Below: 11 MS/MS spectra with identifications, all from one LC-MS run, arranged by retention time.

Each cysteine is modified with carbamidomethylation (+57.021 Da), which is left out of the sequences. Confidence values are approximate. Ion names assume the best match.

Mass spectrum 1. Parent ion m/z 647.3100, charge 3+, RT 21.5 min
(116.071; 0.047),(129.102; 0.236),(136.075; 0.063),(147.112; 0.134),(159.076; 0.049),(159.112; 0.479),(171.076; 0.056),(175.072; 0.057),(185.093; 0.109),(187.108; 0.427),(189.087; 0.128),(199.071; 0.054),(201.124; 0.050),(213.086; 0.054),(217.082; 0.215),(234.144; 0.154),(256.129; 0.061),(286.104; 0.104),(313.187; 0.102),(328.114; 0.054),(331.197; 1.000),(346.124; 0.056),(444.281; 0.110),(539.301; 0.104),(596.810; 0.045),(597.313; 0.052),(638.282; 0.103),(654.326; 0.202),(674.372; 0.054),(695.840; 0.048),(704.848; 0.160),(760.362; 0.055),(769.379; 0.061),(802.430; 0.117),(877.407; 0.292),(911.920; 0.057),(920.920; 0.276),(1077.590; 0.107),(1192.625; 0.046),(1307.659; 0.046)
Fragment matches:
y1 +K: 147.112
y2 +S: 234.144
y3 +P: 331.197
y4 +L: 444.281
y6 +ET: 674.372
y7 +Q: 802.430
y9 +FK: 1077.590
y9^2: 539.301
y10 +D: 1192.625
y10^2: 596.810
y11 +N[Deamidated]: 1307.659
y11^2: 654.326
y12^2 +T: 704.848
y13^2 +E: 769.379
y15^2 +SE: 877.407
y16^2 +S: 920.920
b2 +VS: 187.108
y1-H2O: 129.102
y3-H2O: 313.187
y12-H2O^2: 695.840
y13-H2O^2: 760.362
y16-H2O^2: 911.920
b3-H2O: 256.129
a2: 159.112
internal SS: 175.072
internal PS: 185.093
internal SE-CO: 189.087
internal SE-H2O: 199.071
internal SE: 217.082
internal SEE-H2O: 328.114
internal SEE: 346.124
y10^2 iso1: 597.313
Match: VSSEETN[Deamidated]DFKQETLPSK, 0.99
Mods: deamidation on N7; Elemental formula: C82H130N20O34; Protein's organism: Homo sapiens

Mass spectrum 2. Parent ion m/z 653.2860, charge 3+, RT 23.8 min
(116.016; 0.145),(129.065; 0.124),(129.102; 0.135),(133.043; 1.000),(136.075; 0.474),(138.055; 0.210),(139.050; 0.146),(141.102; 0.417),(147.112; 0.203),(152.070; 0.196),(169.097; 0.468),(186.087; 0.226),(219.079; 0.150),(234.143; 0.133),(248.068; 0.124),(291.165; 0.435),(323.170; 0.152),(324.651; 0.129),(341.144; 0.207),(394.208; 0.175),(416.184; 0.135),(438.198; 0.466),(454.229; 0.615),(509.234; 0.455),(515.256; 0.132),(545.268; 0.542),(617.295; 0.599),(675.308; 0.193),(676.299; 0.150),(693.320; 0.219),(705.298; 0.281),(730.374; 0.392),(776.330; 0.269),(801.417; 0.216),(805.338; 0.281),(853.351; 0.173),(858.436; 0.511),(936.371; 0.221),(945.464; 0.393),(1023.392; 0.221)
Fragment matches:
y1 +K: 147.112
y2 +S: 234.143
y3 +G: 291.165
y4 +Y: 454.229
y5 +Y: 617.295
y6 +L: 730.374
y7 +A: 801.417
y8 +G: 858.436
y9 +S: 945.464
b2 +AP: 169.097
b4 +PQ: 394.208
b5 +D: 509.234
b7 +PS: 693.320
b8 +C: 853.351
y1-H2O: 129.102
b7-H2O: 675.308
b7-NH3: 676.299
a2: 141.102
internal GA: 129.065
internal SC: 248.068
internal PPQ: 323.170
internal PQD: 341.144
internal PPQD: 438.198
imm(C(cam)): 133.043
imm(Y): 136.075
Match: APPQDPSCCSGALYYGSK, 0.99
Mods: only the fixed ones; Elemental formula: C83H124N22O29S2; Protein's organism: Homo sapiens

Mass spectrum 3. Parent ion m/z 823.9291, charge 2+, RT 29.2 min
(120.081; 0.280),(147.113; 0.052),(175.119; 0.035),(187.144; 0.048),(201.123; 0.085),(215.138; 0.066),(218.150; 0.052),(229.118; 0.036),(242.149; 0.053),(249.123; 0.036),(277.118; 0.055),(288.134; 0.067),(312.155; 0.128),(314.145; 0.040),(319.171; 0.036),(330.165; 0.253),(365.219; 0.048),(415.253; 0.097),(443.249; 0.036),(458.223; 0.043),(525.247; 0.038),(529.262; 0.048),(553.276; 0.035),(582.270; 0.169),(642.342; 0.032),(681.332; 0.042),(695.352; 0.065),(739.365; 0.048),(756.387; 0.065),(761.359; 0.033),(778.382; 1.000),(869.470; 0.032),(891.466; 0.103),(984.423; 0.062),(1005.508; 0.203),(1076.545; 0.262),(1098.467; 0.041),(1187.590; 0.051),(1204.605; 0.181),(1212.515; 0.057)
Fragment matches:
y1 +R: 175.119
y3 +SG: 319.171
y5 +AY: 553.276
y7 +GA: 681.332
y8 +P: 778.382
y9 +I: 891.466
y10 +N: 1005.508
y11 +A: 1076.545
y12 +Q: 1204.605
b2 +IT: 215.138
b3 +D: 330.165
b4 +I: 443.249
b6 +QA: 642.342
b7 +N: 756.387
b8 +I: 869.470
y8-NH3: 761.359
b3-H2O: 312.155
b7-NH3: 739.365
a2: 187.144
a4: 415.253
internal DI-CO: 201.123
internal DI: 229.118
internal IQ: 242.149
internal QAN: 314.145
internal TDIQ: 458.223
Match: ITDIQANIPGAAYSGR, 0.99
Mods: none; Elemental formula: C71H115N21O24; Protein's organism: Homo sapiens

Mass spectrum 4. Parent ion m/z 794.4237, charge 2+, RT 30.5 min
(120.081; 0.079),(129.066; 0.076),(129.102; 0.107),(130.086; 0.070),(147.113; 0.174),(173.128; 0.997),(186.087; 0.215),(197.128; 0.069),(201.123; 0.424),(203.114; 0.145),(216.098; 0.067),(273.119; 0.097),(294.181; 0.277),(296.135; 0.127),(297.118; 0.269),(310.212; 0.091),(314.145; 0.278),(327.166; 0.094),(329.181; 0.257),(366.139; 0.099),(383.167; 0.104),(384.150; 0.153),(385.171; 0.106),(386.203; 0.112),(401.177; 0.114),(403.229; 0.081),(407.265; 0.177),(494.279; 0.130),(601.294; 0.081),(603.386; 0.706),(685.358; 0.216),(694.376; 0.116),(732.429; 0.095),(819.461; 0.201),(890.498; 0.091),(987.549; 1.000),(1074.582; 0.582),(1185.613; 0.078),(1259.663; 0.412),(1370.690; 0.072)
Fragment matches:
y1 +K: 147.113
y2 +F: 294.181
y3 +L: 407.265
y5 +PV: 603.386
y6 +E: 732.429
y7 +S: 819.461
y8 +A: 890.498
y9 +P: 987.549
y9^2: 494.279
y10 +S: 1074.582
y12 +GQ: 1259.663
b2 +SI: 201.123
b3 +Q: 329.181
b4 +G: 386.203
b6 +QS: 601.294
y1-H2O: 129.102
y1-NH3: 130.086
y11-NH3: 1185.613
y13-NH3: 1370.690
y13-H2O^2: 685.358
a2: 173.128
internal QG: 186.087
internal PV: 197.128
internal QS: 216.098
internal GQS: 273.119
internal PVL: 310.212
internal QGQ: 314.145
internal PASE: 385.171
internal QGQS: 401.177
imm(F): 120.081
Match: SIQGQSPASEPVLFK, 0.99
Mods: none; Elemental formula: C71H114N18O23; Protein's organism: Homo sapiens

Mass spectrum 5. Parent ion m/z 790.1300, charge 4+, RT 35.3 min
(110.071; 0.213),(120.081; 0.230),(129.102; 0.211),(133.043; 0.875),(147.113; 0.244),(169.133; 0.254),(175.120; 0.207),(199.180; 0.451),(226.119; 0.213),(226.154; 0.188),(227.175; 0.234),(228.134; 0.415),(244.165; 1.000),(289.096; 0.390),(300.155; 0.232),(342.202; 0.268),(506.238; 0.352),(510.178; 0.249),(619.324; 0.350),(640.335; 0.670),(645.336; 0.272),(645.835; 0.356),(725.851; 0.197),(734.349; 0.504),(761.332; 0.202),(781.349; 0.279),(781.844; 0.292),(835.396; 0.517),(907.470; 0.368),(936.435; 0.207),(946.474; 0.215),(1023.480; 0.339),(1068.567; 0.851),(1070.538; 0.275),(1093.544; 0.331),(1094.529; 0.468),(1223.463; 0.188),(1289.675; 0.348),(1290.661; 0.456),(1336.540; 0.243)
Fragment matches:
y1 +K: 147.113
y4 +CQA: 506.238
y5 +I: 619.324
y6 +D: 734.349
y7 +T: 835.396
y9 +ST: 1023.480
b2 +LL: 227.175
b3 +D: 342.202
y1-H2O: 129.102
a2: 199.180
imm(H): 110.071
imm(C(cam)): 133.043
Match: LLDPQNSNSPLTHGCLDSLASTTDICQAK picked at isotope +1, 0.85
Mods: only the fixed ones; Elemental formula: C130H214N38O49S2; Protein's organism: Homo sapiens

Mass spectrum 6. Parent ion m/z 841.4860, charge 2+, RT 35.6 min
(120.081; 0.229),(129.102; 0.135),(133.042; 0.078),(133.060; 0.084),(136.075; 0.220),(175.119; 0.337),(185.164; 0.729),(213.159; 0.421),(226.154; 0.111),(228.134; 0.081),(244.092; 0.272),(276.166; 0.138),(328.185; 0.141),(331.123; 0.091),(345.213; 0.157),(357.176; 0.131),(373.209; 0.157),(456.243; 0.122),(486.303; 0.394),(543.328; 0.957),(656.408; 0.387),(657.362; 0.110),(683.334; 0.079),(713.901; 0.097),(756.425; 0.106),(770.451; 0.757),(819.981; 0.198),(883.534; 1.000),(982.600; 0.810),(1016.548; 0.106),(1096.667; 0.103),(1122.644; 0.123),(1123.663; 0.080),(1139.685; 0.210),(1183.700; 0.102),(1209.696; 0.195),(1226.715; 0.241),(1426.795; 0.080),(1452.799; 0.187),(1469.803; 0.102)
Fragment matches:
y1 +R: 175.119
y2 +T: 276.166
y4 +PI: 486.303
y5 +G: 543.328
y6 +L: 656.408
y7 +N: 770.451
y8 +L: 883.534
y9 +V: 982.600
y10 +R[Deamidated]: 1139.685
y11 +S: 1226.715
y13 +DQ: 1469.803
b2 +VI: 213.159
b3 +D: 328.185
b4 +Q: 456.243
y11-NH3: 1209.696
b6-NH3: 683.334
a2: 185.164
internal LN: 228.134
internal DQ: 244.092
internal DQS: 331.123
internal IDQ: 357.176
Match: VIDQSR[Deamidated]VLNLGPITR, 0.99
Mods: citrullination on R6; Elemental formula: C73H128N22O23; Protein's organism: Homo sapiens

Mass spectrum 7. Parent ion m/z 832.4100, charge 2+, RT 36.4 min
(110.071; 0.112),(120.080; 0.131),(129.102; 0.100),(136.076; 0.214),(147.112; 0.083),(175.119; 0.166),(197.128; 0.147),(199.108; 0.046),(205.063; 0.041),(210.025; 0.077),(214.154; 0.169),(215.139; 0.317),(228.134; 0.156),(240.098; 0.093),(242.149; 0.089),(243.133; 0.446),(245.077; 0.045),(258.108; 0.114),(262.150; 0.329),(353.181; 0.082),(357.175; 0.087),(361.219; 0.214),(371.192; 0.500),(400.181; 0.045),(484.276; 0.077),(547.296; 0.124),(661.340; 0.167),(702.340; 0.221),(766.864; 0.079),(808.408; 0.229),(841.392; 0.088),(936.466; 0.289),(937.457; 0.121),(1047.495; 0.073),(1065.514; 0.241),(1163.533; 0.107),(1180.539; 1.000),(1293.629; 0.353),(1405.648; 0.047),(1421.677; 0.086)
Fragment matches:
y1 +R: 175.119
y2 +S: 262.150
y3 +V: 361.219
y4 +W: 547.296
y5 +N: 661.340
y6 +F: 808.408
y7 +Q: 936.466
y8 +E: 1065.514
y9 +N[Deamidated]: 1180.539
y10 +L: 1293.629
y11 +Q: 1421.677
b2 +LE: 243.133
b3 +Q: 371.192
b4 +L: 484.276
y8-H2O: 1047.495
y11-H2O^2: 702.340
y12-H2O^2: 766.864
b3-H2O: 353.181
a2: 215.139
internal QL-CO: 214.154
internal EQ-H2O: 240.098
internal QL: 242.149
internal N[Deamidated]E: 245.077
internal EQ: 258.108
internal QLN[Deamidated]: 357.175
imm(F): 120.080
Match: LEQLN[Deamidated]EQFNWVSR, 0.99
Mods: deamidation on N5; Elemental formula: C74H110N20O24; Protein's organism: Homo sapiens

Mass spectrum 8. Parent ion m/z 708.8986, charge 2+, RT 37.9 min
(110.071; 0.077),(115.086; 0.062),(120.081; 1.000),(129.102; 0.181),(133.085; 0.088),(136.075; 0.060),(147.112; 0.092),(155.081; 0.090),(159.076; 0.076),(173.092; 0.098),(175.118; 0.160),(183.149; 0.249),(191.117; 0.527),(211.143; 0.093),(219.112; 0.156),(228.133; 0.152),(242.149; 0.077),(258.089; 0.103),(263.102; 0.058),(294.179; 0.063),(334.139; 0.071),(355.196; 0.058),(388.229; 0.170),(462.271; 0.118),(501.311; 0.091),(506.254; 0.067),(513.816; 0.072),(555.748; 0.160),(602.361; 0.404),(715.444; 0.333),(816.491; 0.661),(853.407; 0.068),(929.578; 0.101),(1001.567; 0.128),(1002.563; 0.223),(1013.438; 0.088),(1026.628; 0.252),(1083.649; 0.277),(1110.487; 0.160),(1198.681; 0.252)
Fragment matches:
y1 +R: 175.118
y3 +VN: 388.229
y4 +I: 501.311
y5 +T: 602.361
y6 +I: 715.444
y7 +T: 816.491
y8 +I: 929.578
y9 +P: 1026.628
y9^2: 513.816
y10 +G: 1083.649
y11 +D: 1198.681
b2 +AF: 219.112
b3 +D: 334.139
a2: 191.117
internal GP: 155.081
internal PI-CO: 183.149
internal PI: 211.143
internal FD: 263.102
imm(F): 120.081
Match: AFDGPITITIVNR, 0.99
Mods: none; Elemental formula: C64H105N17O19; Protein's organism: Homo sapiens

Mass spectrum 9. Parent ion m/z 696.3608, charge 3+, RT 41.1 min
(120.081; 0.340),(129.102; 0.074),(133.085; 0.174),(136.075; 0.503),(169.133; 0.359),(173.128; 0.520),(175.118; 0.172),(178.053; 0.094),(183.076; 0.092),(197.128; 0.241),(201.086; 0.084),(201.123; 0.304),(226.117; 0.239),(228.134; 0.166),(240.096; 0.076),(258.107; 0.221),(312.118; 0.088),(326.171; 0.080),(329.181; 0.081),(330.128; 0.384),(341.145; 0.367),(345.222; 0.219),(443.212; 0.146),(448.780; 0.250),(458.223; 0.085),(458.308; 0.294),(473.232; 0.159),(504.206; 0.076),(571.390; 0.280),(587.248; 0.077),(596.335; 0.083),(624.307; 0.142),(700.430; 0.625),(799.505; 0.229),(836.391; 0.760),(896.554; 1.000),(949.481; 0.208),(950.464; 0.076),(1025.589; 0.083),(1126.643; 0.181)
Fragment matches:
y1 +R: 175.118
y3 +AV: 345.222
y4 +L: 458.308
y5 +L: 571.390
y6 +E: 700.430
y7 +V: 799.505
y8 +P: 896.554
y8^2: 448.780
y9 +E: 1025.589
y10 +T: 1126.643
b2 +SI: 201.123
b3 +Q: 329.181
b4 +E: 458.223
a2: 173.128
internal PV-CO: 169.133
internal PV: 197.128
internal PQ: 226.117
internal QE-H2O: 240.096
internal QE: 258.107
internal EPV: 326.171
internal PQD: 341.145
internal PQDY: 504.206
imm(Y): 136.075
Match: SIQEPQDYTEPVELLAVR, 0.99
Mods: none; Elemental formula: C92H147N23O32; Protein's organism: Homo sapiens

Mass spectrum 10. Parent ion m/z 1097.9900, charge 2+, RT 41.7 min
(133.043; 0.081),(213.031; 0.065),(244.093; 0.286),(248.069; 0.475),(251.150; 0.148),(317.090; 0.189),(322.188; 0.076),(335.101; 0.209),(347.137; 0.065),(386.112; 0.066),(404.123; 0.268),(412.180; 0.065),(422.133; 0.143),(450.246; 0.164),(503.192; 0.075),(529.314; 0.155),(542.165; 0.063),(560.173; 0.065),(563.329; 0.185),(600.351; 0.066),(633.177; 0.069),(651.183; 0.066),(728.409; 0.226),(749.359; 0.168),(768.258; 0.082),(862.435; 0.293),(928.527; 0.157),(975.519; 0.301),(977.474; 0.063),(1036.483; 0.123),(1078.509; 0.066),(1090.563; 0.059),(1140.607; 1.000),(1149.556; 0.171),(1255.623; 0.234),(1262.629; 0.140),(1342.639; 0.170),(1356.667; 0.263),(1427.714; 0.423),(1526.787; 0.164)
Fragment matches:
y4: 529.314
y5 +A: 600.351
y7 +GA: 728.409
y9 +SI: 928.527
y11 +PD: 1140.607
y12 +D: 1255.623
y13 +T: 1356.667
y14 +A: 1427.714
y15 +V: 1526.787
b2 +SC: 248.069
b3 +S: 335.101
b4 +S: 422.133
b7 +SCV: 768.258
b3-H2O: 317.090
b4-H2O: 404.123
b6-H2O: 651.183
internal HL: 251.150
internal AHL: 322.188
internal SCV: 347.137
imm(C(cam)): 133.043
Match: SCSSSCVATDPDSIGAAHLIF, 0.99
Mods: only the fixed ones; Elemental formula: C91H143N25O34S2; Protein's organism: Homo sapiens

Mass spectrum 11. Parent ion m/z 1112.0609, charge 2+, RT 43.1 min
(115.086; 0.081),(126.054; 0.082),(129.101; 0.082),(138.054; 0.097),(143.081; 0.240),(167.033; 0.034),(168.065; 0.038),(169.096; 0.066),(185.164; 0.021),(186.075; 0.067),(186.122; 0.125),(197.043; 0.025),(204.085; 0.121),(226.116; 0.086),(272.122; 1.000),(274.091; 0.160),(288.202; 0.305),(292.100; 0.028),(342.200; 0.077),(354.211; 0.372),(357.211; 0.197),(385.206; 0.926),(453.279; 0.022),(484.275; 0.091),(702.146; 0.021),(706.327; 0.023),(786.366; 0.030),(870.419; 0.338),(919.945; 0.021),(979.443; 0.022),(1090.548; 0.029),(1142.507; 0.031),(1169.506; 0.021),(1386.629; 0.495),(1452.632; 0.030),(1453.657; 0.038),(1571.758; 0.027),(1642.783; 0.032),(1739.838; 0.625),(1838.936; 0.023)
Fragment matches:
y2 +LR: 288.202
y6: 706.327
y8 +CL: 979.443
y9 +Y: 1142.507
y11 +PF: 1386.629
y13 +GK: 1571.758
y13^2: 786.366
y14 +A: 1642.783
y15 +P: 1739.838
y15^2: 870.419
y16^2 +V: 919.945
b1 +[Carbamyl]-V: 143.081
b2 +E: 272.122
b3 +L: 385.206
b4 +V: 484.275
a1: 115.086
a3: 357.211
internal PA: 169.096
internal GK: 186.122
internal PAG: 226.116
internal ELV: 342.200
internal PAGK: 354.211
Match: [Carbamyl]-VELVPAGKPFYCLSSEDLR, 0.99
Mods: carbamylation on the N-terminus; Elemental formula: C99H155N25O31S; Protein's organism: Homo sapiens

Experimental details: This one is from Homo sapiens. Spectra were acquired by HCD fragmentation.